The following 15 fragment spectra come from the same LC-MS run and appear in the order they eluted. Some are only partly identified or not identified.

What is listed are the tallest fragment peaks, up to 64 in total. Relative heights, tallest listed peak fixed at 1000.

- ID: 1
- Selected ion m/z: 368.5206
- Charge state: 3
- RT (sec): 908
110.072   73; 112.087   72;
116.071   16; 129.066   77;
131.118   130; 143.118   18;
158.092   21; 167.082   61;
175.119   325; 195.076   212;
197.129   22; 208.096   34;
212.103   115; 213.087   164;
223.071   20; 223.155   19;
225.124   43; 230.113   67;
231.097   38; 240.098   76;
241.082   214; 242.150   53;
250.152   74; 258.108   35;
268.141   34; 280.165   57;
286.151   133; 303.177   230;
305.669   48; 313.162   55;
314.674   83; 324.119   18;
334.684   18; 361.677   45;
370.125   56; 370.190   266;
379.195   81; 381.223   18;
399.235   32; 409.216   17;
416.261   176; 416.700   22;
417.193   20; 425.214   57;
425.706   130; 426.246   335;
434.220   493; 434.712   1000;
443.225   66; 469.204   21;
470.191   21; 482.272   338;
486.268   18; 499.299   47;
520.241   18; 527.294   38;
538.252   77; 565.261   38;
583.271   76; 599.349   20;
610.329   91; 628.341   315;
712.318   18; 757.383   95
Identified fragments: -
Candidate peptides: no confident match

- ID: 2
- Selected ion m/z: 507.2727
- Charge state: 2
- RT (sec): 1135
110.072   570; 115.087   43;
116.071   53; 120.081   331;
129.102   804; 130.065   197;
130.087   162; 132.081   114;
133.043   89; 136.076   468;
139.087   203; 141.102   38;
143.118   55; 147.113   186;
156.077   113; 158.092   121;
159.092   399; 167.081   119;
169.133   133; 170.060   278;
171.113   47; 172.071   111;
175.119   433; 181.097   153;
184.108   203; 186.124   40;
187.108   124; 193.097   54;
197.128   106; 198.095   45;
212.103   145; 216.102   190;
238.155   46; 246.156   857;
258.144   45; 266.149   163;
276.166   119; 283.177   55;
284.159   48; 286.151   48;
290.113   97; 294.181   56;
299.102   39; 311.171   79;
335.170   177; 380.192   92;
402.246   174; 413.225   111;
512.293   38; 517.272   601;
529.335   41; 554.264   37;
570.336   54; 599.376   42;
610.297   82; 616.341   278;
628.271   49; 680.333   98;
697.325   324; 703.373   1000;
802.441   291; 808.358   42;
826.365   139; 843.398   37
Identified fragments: 175.119 = y1, 246.156 = y2, 517.272 = y5, 616.341 = y6, 703.373 = y7, 802.441 = y8, 212.103 = b2, 311.171 = b3, 158.092 = y1-NH3, 380.192 = b4-H2O, 184.108 = a2, 283.177 = a3, 266.149 = int PVS-H2O, 284.159 = int PVS
Candidate peptides:
#1 [Carbamidomethyl]-GPVSVGVDAR (70%)
#2 something else (30%)

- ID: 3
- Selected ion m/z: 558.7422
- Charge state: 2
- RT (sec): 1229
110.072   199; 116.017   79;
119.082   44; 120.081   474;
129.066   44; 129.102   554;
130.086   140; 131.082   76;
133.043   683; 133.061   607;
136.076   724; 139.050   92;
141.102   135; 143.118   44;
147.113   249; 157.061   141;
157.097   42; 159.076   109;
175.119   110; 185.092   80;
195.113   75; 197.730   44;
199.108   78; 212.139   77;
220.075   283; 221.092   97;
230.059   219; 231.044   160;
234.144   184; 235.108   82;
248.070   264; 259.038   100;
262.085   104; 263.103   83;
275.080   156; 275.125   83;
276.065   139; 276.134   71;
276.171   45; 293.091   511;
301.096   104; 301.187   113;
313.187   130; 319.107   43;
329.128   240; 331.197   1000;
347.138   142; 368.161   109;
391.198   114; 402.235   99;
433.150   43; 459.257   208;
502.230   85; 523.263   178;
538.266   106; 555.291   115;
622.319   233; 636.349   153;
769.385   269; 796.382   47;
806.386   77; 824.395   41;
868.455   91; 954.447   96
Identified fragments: 133.061 = y1, 293.091 = y2, 276.171 = b2, 391.198 = b3, 538.266 = b4, 824.395 = b7, 275.080 = y2-H2O, 276.065 = y2-NH3, 433.150 = y4-H2O, 806.386 = b7-H2O, 120.081 = F immonium, 133.043 = C(cam) immonium
Candidate peptides:
#1 KFDFQGTC[Carbamidomethyl]N (99%)
Modifications: carbamidomethylation on C8 | Chemical formula: C48H69N13O16S | Monoisotopic mass: 1115.4706 Da

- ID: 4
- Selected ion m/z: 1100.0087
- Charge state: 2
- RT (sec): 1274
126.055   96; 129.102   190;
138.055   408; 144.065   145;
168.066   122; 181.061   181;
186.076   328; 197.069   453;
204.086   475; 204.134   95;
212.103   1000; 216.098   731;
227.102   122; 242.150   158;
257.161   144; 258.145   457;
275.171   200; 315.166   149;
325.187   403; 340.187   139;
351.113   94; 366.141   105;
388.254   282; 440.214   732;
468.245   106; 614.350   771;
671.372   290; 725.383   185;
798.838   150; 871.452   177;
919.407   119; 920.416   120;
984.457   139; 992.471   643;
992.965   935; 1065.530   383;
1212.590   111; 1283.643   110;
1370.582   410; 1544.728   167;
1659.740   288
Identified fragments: 275.171 = y2, 388.254 = y3, 614.350 = y5, 871.452 = y7, 1065.530 = y8, 1212.590 = y9, 1283.643 = y10, 1544.728 = y12, 1659.740 = y13, 992.471 = y16^2, 216.098 = b2, 129.102 = y1-H2O, 257.161 = y2-H2O, 258.145 = y2-NH3, 725.383 = y6-NH3, 325.187 = int PNL, 340.187 = int PEL, 440.214 = int PNLD, 468.245 = int QPEL, 992.965 = y16^2+i
Candidate peptides:
#1 SQPNLDTC[Carbamidomethyl]AFH[Carbamidomethyl]EQPELQK (75%)
#2 something else (25%)

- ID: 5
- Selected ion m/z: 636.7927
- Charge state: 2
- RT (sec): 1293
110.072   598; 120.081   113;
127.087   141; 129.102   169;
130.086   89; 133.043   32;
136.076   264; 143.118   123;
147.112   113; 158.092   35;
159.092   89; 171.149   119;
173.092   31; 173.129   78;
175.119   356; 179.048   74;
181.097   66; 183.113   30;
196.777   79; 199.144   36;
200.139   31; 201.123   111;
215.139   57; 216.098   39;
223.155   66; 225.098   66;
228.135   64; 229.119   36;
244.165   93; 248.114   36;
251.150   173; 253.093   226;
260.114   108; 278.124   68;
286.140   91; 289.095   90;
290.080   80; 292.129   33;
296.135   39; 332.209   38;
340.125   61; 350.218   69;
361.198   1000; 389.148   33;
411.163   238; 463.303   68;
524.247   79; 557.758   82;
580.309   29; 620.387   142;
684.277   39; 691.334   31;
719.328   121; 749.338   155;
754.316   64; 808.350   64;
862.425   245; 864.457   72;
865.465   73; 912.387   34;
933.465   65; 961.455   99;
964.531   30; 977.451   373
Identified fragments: 175.119 = y1, 361.198 = y2, 749.338 = y5, 862.425 = y6, 977.451 = y7, 557.758 = y8^2, 296.135 = b3, 411.163 = b4, 524.247 = b5, 684.277 = b6, 912.387 = b8, 158.092 = y1-NH3, 278.124 = b3-H2O, 201.123 = int DI-CO, 225.098 = int SH, 229.119 = int DI, 253.093 = int HD, 340.125 = int SHD, 389.148 = int DIC[Carbamidomethyl], 110.072 = H immonium, 133.043 = C(cam) immonium, 159.092 = W immonium
Candidate peptides:
#1 ASHDIC[Carbamidomethyl]IDWR (99%)
Modifications: carbamidomethylation on C6 | Chemical formula: C54H81N17O17S | Monoisotopic mass: 1271.5717 Da

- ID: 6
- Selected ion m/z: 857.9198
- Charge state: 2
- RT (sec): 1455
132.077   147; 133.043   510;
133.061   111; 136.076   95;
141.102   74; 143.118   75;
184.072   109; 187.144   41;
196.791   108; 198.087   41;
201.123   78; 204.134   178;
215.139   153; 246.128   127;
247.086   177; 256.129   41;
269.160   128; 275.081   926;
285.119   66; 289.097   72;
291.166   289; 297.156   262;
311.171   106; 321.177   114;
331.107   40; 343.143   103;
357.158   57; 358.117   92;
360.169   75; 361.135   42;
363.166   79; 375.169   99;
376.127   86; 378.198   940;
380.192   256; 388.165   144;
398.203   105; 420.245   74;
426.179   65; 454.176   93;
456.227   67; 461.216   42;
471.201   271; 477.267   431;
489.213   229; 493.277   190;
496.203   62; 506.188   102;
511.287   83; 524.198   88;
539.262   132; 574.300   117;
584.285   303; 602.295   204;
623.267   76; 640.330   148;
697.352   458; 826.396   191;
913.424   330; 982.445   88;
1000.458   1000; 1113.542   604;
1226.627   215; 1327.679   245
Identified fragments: -
Candidate peptides: no reliable match

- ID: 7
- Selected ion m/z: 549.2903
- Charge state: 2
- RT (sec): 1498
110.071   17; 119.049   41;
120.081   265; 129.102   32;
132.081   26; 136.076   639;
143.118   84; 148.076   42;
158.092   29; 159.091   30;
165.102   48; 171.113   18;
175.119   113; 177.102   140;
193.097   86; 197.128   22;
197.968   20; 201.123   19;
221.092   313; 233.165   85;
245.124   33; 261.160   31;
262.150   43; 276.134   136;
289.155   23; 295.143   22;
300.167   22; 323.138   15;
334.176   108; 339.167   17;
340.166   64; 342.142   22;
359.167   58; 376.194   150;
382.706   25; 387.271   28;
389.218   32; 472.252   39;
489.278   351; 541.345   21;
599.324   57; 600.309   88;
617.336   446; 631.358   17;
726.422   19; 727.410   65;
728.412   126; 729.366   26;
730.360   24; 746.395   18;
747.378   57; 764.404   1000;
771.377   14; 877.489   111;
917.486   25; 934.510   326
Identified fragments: 175.119 = y1, 262.150 = y2, 376.194 = y3, 489.278 = y4, 617.336 = y5, 764.404 = y6, 382.706 = y6^2, 877.489 = y7, 934.510 = y8, 221.092 = b2, 334.176 = b3, 158.092 = y1-NH3, 245.124 = y2-NH3, 359.167 = y3-NH3, 472.252 = y4-NH3, 599.324 = y5-H2O, 600.309 = y5-NH3, 300.167 = y5-H2O^2, 746.395 = y6-H2O, 747.378 = y6-NH3, 917.486 = y8-NH3, 193.097 = a2, 143.118 = int GI-CO, 171.113 = int GI, 233.165 = int IF-CO, 261.160 = int IF, 276.134 = int FQ, 389.218 = int IFQ, 120.081 = F immonium, 136.076 = Y immonium
Candidate peptides:
#1 YGIFQINSR (99%)
Modifications: none | Chemical formula: C50H76N14O14 | Monoisotopic mass: 1096.5665 Da

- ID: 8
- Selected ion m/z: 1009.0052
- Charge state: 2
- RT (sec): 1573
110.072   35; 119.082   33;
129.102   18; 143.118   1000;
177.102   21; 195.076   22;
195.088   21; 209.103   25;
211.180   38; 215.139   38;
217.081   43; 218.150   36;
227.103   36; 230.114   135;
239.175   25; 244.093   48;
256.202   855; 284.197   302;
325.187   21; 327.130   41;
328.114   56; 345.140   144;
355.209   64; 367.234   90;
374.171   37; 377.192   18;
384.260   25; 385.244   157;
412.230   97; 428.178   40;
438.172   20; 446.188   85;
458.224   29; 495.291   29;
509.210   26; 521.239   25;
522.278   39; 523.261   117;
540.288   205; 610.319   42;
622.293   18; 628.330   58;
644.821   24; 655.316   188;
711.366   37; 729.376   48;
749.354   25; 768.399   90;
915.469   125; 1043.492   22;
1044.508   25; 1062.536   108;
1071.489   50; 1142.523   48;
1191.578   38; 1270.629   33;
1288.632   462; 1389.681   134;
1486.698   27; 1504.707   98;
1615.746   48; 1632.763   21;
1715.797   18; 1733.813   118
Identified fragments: 218.150 = y2, 355.209 = y3, 412.230 = y4, 540.288 = y5, 655.316 = y6, 768.399 = y7, 915.469 = y8, 1062.536 = y9, 1191.578 = y10, 1288.632 = y11, 644.821 = y11^2, 1389.681 = y12, 1504.707 = y13, 1632.763 = y14, 1733.813 = y15, 284.197 = b2, 385.244 = b3, 628.330 = b5, 729.376 = b6, 129.102 = y1-H2O, 523.261 = y5-NH3, 1270.629 = y11-H2O, 1486.698 = y13-H2O, 1615.746 = y14-NH3, 1715.797 = y15-H2O, 367.234 = b3-H2O, 495.291 = b4-H2O, 610.319 = b5-H2O, 711.366 = b6-H2O, 143.118 = a1, 256.202 = a2, 195.088 = int GH, 209.103 = int HA, 215.139 = int LT, 217.081 = int DT, 227.103 = int PE, 230.114 = int TQ, 244.093 = int QD, 327.130 = int TQD-H2O, 345.140 = int TQD, 374.171 = int PEF, 438.172 = int DQGH, 446.188 = int TQDT, 458.224 = int LTQD, 521.239 = int PEFF, 749.354 = int PEFFID, 110.072 = H immonium
Candidate peptides:
#1 [Carbamidomethyl]-ILTQDTPEFFIDQGHAK (70%)
#2 something else (30%)

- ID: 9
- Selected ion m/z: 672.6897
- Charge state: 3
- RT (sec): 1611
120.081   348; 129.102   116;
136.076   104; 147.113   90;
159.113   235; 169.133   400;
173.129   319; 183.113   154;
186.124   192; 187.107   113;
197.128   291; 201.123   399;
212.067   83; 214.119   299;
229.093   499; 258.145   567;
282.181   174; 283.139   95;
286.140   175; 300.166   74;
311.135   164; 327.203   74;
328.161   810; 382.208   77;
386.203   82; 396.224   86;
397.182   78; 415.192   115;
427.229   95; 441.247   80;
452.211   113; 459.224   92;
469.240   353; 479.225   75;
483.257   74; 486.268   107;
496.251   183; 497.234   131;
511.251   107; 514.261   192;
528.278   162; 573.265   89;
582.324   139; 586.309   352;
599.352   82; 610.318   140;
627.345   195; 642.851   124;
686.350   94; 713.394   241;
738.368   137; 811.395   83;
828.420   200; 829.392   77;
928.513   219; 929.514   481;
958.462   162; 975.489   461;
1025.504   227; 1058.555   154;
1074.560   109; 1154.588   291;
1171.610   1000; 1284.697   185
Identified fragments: -
Candidate peptides: no peptide assigned

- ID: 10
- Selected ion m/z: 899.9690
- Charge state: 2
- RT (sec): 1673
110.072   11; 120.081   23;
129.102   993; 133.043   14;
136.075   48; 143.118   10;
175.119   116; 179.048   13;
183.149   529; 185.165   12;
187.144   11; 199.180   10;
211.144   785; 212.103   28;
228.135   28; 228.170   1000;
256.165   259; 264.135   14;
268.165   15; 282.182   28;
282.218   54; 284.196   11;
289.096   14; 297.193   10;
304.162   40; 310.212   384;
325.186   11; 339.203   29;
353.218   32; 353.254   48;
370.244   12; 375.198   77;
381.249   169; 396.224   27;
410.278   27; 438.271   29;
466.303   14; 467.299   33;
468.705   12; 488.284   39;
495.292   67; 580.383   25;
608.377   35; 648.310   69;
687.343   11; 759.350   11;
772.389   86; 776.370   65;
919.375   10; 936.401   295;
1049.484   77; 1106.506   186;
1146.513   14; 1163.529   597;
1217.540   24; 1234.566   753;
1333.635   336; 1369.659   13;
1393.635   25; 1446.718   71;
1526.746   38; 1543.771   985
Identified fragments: 175.119 = y1, 304.162 = y2, 375.198 = y3, 488.284 = y4, 648.310 = y5, 776.370 = y6, 936.401 = y7, 1049.484 = y8, 1106.506 = y9, 1163.529 = y10, 1234.566 = y11, 1333.635 = y12, 1446.718 = y13, 1543.771 = y14, 772.389 = y14^2, 256.165 = b2, 353.218 = b3, 466.303 = b4, 759.350 = y6-NH3, 919.375 = y7-NH3, 1217.540 = y11-NH3, 1526.746 = y14-NH3, 129.102 = a1, 228.170 = a2, 183.149 = int PL-CO, 211.144 = int PL, 228.135 = int VAG, 284.196 = int LVA, 289.096 = int C[Carbamidomethyl]Q, 310.212 = int VPL, 381.249 = int PLVA, 438.271 = int PLVAG, 495.292 = int PLVAGG, 133.043 = C(cam) immonium
Candidate peptides:
#1 [Carbamidomethyl]-VVPLVAGGIC[Carbamidomethyl]QC[Carbamidomethyl]LAER (55%)
#2 something else (45%)

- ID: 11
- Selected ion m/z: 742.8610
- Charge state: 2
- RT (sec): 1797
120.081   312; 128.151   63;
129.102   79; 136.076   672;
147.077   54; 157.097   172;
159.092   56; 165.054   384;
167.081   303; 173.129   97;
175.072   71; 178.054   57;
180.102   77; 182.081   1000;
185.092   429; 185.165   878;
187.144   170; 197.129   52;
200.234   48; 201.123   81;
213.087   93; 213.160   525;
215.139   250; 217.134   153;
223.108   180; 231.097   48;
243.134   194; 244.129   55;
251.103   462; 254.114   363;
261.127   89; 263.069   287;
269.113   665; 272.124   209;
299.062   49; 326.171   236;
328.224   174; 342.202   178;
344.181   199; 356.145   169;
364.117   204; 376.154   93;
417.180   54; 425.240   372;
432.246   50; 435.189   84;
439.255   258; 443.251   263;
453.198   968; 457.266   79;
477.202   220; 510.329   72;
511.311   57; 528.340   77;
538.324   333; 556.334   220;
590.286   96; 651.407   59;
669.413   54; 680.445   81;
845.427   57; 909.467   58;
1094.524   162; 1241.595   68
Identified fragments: 182.081 = y1, 269.113 = y2, 356.145 = y3, 453.198 = y4, 213.160 = b2, 342.202 = b3, 443.251 = b4, 556.334 = b5, 669.413 = b6, 251.103 = y2-H2O, 435.189 = y4-H2O, 425.240 = b4-H2O, 538.324 = b5-H2O, 651.407 = b6-H2O, 185.165 = a2, 528.340 = a5, 147.077 = int SS-CO, 157.097 = int PS-CO, 167.081 = int PS-H2O, 175.072 = int SS, 185.092 = int PS, 187.144 = int TL-CO, 197.129 = int TL-H2O, 213.087 = int ET-H2O, 215.139 = int TL, 231.097 = int ET, 243.134 = int IE, 254.114 = int PSS-H2O, 261.127 = int LM[Oxidation], 263.069 = int M[Oxidation]D, 272.124 = int PSS, 326.171 = int IET-H2O, 328.224 = int TLL, 344.181 = int IET, 364.117 = int M[Oxidation]DT, 376.154 = int LM[Oxidation]D, 457.266 = int IETL, 477.202 = int LM[Oxidation]DT, 136.076 = Y immonium
Candidate peptides:
#1 VIETLLM[Oxidation]DTPSSY (99%)
Modifications: oxidation on M7 | Chemical formula: C65H105N13O24S | Monoisotopic mass: 1483.7116 Da

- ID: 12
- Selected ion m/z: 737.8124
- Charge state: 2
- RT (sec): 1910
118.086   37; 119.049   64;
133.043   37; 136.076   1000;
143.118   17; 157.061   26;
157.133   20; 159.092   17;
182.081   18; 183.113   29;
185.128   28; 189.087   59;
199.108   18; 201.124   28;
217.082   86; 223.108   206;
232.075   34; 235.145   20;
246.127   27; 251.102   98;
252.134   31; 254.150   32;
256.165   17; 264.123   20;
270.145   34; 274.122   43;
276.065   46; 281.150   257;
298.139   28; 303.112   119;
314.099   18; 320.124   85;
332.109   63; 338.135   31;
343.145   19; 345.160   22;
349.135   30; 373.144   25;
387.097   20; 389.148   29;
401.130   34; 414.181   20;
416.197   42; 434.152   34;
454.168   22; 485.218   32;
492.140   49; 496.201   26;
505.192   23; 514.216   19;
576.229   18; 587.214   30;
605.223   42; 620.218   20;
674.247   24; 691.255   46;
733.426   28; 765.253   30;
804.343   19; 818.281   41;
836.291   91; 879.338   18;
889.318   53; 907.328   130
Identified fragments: 118.086 = y1, 281.150 = y2, 217.082 = b2, 332.109 = b3, 492.140 = b4, 605.223 = b5, 765.253 = b6, 836.291 = b7, 907.328 = b8, 314.099 = b3-H2O, 587.214 = b5-H2O, 818.281 = b7-H2O, 889.318 = b8-H2O, 189.087 = a2, 879.338 = a8, 157.133 = int AL-CO, 183.113 = int LS-H2O, 185.128 = int AL, 201.124 = int LS, 223.108 = int SY-CO, 232.075 = int C[Carbamidomethyl]A, 246.127 = int C[Carbamidomethyl]L-CO, 251.102 = int SY, 256.165 = int AAL, 274.122 = int C[Carbamidomethyl]L, 276.065 = int DC[Carbamidomethyl], 303.112 = int C[Carbamidomethyl]AA, 320.124 = int SSY-H2O, 338.135 = int SSY, 345.160 = int LC[Carbamidomethyl]A, 389.148 = int DC[Carbamidomethyl]L, 416.197 = int LC[Carbamidomethyl]AA, 434.152 = int C[Carbamidomethyl]LC[Carbamidomethyl], 505.192 = int C[Carbamidomethyl]LC[Carbamidomethyl]A, 133.043 = C(cam) immonium, 136.076 = Y immonium
Candidate peptides:
#1 SEDC[Carbamidomethyl]LC[Carbamidomethyl]AALSSYV (99%)
Modifications: carbamidomethylation on C4 and carbamidomethylation on C6 | Chemical formula: C60H95N15O24S2 | Monoisotopic mass: 1473.6116 Da

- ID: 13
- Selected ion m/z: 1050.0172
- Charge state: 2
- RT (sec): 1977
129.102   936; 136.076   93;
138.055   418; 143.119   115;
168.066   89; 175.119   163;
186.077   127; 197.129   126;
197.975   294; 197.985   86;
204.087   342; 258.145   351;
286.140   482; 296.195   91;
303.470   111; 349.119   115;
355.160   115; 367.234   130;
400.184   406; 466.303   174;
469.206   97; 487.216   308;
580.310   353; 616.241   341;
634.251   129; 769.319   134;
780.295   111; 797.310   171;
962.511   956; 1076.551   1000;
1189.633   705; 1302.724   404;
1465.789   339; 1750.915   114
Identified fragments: 175.119 = y1, 580.310 = y4, 962.511 = y7, 1076.551 = y8, 1189.633 = y9, 1302.724 = y10, 1465.789 = y11, 286.140 = b2, 400.184 = b3, 487.216 = b4, 634.251 = b5, 797.310 = b6, 469.206 = b4-H2O, 616.241 = b5-H2O, 780.295 = b6-NH3, 129.102 = a1, 258.145 = a2, 769.319 = a6, 349.119 = int NSM[Oxidation], 136.076 = Y immonium
Candidate peptides:
#1 [Carbamidomethyl]-VENSM[Oxidation]YIINPWVYLER (75%)
#2 something else (25%)

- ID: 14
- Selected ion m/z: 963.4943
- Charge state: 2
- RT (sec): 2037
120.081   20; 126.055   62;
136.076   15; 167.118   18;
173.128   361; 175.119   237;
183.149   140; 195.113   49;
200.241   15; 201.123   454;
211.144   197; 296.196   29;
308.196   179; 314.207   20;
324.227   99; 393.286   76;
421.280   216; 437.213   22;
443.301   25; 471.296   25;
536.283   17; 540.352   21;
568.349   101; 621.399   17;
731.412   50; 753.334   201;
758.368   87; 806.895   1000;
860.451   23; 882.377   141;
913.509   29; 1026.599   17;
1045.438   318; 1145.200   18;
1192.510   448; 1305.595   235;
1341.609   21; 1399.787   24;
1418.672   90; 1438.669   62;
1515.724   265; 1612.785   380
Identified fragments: 175.119 = y1, 437.213 = y3, 536.283 = y4, 753.334 = y6, 882.377 = y7, 1045.438 = y8, 1192.510 = y9, 1305.595 = y10, 1418.672 = y11, 1515.724 = y12, 758.368 = y12^2, 1612.785 = y13, 806.895 = y13^2, 201.123 = b2, 314.207 = b3, 621.399 = b6, 296.196 = b3-H2O, 1026.599 = b9-H2O, 173.128 = a2, 167.118 = int PP-CO, 183.149 = int IP-CO, 195.113 = int PP, 211.144 = int IP, 308.196 = int IPP, 324.227 = int PLL, 421.280 = int IPPL, 471.296 = int PLLF, 568.349 = int PPLLF, 731.412 = int PPLLFY, 120.081 = F immonium, 136.076 = Y immonium
Candidate peptides:
#1 TVIPPLLFYEGC[Carbamidomethyl]VFDR (99%)
Modifications: carbamidomethylation on C12 | Chemical formula: C91H136N20O24S | Monoisotopic mass: 1924.9757 Da

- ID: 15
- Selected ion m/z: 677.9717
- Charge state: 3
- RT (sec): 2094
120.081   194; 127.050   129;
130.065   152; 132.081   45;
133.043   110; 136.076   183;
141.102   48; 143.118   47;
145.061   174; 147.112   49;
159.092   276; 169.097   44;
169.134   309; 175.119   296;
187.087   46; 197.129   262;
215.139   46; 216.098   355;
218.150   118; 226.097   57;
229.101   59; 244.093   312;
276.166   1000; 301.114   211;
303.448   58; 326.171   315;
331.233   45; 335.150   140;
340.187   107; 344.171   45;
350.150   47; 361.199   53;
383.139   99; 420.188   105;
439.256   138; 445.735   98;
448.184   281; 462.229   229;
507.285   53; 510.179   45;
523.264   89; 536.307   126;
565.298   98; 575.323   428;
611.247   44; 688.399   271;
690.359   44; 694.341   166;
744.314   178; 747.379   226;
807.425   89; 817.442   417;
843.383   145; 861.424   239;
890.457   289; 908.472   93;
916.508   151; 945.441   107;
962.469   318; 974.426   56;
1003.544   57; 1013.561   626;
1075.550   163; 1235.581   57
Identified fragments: 175.119 = y1, 361.199 = y2, 690.359 = y5, 747.379 = y6, 861.424 = y7, 962.469 = y8, 1075.550 = y9, 1235.581 = y10, 244.093 = b2, 301.114 = b3, 448.184 = b4, 611.247 = b5, 344.171 = y2-NH3, 945.441 = y8-NH3, 145.061 = a1, 216.098 = a2, 420.188 = a4, 510.179 = int YWC[Carbamidomethyl], 120.081 = F immonium, 133.043 = C(cam) immonium, 136.076 = Y immonium, 159.092 = W immonium
Candidate peptides:
#1 [Carbamidomethyl]-DAGFYWC[Carbamidomethyl]LTNGDTLWR (70%)
#2 something else (30%)

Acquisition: The sample under study is from Homo sapiens. Digestion of the proteins employed trypsin. Mass spectrometer: Q Exactive HF.